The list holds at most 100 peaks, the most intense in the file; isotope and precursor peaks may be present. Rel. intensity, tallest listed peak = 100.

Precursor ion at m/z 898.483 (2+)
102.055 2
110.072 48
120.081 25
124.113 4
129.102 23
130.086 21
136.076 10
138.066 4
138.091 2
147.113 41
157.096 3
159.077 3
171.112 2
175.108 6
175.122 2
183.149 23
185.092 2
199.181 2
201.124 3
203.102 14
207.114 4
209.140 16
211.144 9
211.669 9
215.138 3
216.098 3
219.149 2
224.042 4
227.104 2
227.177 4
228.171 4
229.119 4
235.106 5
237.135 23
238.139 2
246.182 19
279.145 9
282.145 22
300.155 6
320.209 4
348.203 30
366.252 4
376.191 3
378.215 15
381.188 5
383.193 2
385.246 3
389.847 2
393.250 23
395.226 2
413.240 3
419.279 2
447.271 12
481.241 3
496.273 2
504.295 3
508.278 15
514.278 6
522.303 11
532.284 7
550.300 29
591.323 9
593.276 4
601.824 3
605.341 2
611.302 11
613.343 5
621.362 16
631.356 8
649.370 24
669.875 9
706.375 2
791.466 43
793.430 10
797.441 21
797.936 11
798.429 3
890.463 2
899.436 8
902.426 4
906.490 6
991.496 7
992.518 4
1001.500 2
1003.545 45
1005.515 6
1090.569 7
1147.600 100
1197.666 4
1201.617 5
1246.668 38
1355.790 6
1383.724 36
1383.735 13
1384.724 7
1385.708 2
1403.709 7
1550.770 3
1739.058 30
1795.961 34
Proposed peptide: TTPIHVGSPN[Deamidated]GILDFVK (confidence 0.99)
Modifications: deamidation on N10
Chemical formula: C82H130N20O25
Share of listed intensity explained: 80%
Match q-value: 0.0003
Protein: Uncharacterized UDP-glucosyltransferase YdhE (ydhE, O05496)
Position in protein: 60-76
Precursor neutral mass: 1794.951 Da
Fragment ions: y(1)+ = 147.113; y(2)+ = 246.182; y(3)+ = 393.250; y(4)+ = 508.278; y(5)+ = 621.362; y(7)+ = 791.466; y(8)+ = 906.490; y(9)+ = 1003.545; y(10)+ = 1090.569; y(11)+ = 1147.600; y(12)+ = 1246.668; y(13)+ = 1383.724; y(15)++ = 797.441; b(2)+ = 203.102; b(3)+ = 300.155; b(4)+ = 413.240; b(5)+ = 550.300; b(6)+ = 649.370; b(8)+ = 793.430; b(9)+ = 890.463; b(10)+ = 1005.515; b(14)+ = 1403.709; b(15)+ = 1550.770; y(1)-H2O+ = 129.102; y(1)-NH3+ = 130.086; y(2)-H2O+ = 228.171; b(2)-H2O+ = 185.092; b(3)-H2O+ = 282.145; b(4)-H2O+ = 395.226; b(5)-H2O+ = 532.284; b(6)-H2O+ = 631.356; b(14)-H2O+ = 1385.708; a(2)+ = 175.108; a(4)+ = 385.246; a(5)+ = 522.303; precursor+ = 1795.961; internal-VG = 157.096; internal-GI = 171.112; internal-PI-CO = 183.149; internal-IL-CO = 199.181; internal-LD-CO = 201.124; internal-HV-CO = 209.140; internal-PI = 211.144; internal-IL = 227.177; internal-LD = 229.119; internal-HV = 237.135; internal-PIH = 348.203; internal-HVGS = 381.188; internal-PN[Deamidated]GI = 383.193; internal-PIHV = 447.271; internal-PIHVG = 504.295; internal-PIHVGS = 591.323; internal-PN[Deamidated]GILD = 611.302; imm H = 110.072; imm F = 120.081; internal-HV iso1 = 238.139; y(15)++ iso1 = 797.936; y(13)+ iso1 = 1384.724

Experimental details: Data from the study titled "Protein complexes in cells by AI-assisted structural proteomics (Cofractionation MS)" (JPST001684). The sample was sourced from Bacillus subtilis subsp. subtilis str. 168. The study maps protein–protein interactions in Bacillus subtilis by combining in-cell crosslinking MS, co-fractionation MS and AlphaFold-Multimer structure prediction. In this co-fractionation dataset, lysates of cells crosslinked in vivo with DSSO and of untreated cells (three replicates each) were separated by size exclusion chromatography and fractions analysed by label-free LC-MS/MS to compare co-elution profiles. Conditions of this sample: strain: 168. The peptides come from proteins digested with trypsin. MS instrument: Q Exactive.